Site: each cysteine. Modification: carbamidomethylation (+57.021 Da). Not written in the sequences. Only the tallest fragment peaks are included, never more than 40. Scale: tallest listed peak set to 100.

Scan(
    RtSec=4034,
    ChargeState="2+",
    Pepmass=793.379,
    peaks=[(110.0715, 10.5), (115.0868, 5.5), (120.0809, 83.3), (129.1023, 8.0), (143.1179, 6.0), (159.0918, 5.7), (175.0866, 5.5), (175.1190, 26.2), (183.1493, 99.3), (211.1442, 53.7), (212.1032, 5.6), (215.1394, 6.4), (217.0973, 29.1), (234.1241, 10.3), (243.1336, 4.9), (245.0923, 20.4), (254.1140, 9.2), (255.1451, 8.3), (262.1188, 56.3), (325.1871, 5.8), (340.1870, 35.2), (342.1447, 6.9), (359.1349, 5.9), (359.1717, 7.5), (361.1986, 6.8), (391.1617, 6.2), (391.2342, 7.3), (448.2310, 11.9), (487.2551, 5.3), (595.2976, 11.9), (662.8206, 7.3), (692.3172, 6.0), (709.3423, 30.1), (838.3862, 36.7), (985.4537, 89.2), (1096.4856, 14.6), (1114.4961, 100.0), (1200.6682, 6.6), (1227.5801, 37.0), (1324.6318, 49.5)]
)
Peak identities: imm(F) 120.0809, imm(W) 159.0918, y1 175.1190, int PL-CO 183.1493, int PL 211.1442, int NP 212.1032, int LE-CO 215.1394, a2 234.1241, int LE 243.1336, b2-NH3 245.0923, b2 262.1188, int NPL 325.1871, int PLE 340.1870, b3-NH3 342.1447, b3 359.1717, y2 361.1986, int FEN 391.1617, y3 448.2310, int PLEF 487.2551, y4 595.2976, y10++ 662.8206, y5-NH3 692.3172, y5 709.3423, y6 838.3862, y7 985.4537, y8-H2O 1096.4856, y8 1114.4961, y9 1227.5801, y10 1324.6318
Proposed sequence: FNPLEFENFSWR
Reliability: 0.99
Chemical formula: C76H100N18O20
Theoretical neutral mass: 1584.7361 Da
Backbone bonds with an ion: 10 of 11
Protein: Laminin subunit alpha-5 (LAMA5, O15230)
Residues: 893-904
Species: Homo sapiens
Residues the ladder does not order: F1-N2

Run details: Sample origin: Homo sapiens. Experimental condition: clinical group: histologically normal; time: adult; material: kidney; extract: basic reversed-phase peptide fractionation; method: basic reversed-phase fractionation, LTQ Orbitrap Velos; fraction: 01. The experiment used HCD for fragmentation.